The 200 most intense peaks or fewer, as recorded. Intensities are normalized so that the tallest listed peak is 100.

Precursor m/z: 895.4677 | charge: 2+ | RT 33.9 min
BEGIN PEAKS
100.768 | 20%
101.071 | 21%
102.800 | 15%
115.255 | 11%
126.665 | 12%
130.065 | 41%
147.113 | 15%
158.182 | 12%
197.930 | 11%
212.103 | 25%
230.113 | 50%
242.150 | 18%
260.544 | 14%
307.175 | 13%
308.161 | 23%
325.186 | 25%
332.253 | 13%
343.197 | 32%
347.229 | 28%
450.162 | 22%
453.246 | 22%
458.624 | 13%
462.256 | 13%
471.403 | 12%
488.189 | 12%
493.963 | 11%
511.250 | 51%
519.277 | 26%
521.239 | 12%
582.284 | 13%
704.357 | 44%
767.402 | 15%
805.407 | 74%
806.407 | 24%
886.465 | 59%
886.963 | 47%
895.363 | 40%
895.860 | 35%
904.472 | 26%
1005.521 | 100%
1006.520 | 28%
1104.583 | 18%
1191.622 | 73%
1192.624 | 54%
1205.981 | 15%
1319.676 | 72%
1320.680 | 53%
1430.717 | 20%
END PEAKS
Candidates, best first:
  QTLQGASVTVTGQGN(+0.98)SLK (firm, 98%)
PTMs: deamidation on N15; Molecular formula: C74H128N22O29; Precursor error: -0.5 ppm; Explained intensity: 71%; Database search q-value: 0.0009; Protein's organism: Mycobacterium tuberculosis; Observed mass: 1788.921 Da; Residues the ladder does not order: Q1-T2, G5-A6, G12-Q13, S16-L17
Annotation:
m/z 101.07: a1
m/z 147.11: y1
m/z 212.10: b2-H2O
m/z 230.11: b2
m/z 242.15: int(LQ)
m/z 325.19: b3-H2O
m/z 343.20: b3
m/z 347.23: y3
m/z 453.25: b4-H2O
m/z 462.26: y4
m/z 511.25: b5-NH3
m/z 519.28: y5
m/z 582.28: b6-NH3
m/z 704.36: y7
m/z 767.40: b8-H2O
m/z 805.41: y8
m/z 806.41: y8 13C
m/z 886.47: b9
m/z 904.47: y9
m/z 1005.52: y10
m/z 1006.52: y10 13C
m/z 1104.58: y11
m/z 1191.62: y12
m/z 1192.62: y12 13C
m/z 1319.68: y14
m/z 1320.68: y14 13C
m/z 1430.72: y15-NH3

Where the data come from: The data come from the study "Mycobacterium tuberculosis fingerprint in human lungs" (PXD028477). The study covers Homo sapiens and Mycobacterium tuberculosis H37Rv. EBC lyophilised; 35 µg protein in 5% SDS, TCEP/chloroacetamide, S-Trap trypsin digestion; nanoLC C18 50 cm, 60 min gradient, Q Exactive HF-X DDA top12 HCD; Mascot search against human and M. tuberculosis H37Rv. Conditions of this sample: material: exhaled breath condensate; extract: total protein, trypsin digest. Protease: trypsin. Spectra from Q Exactive HF-X.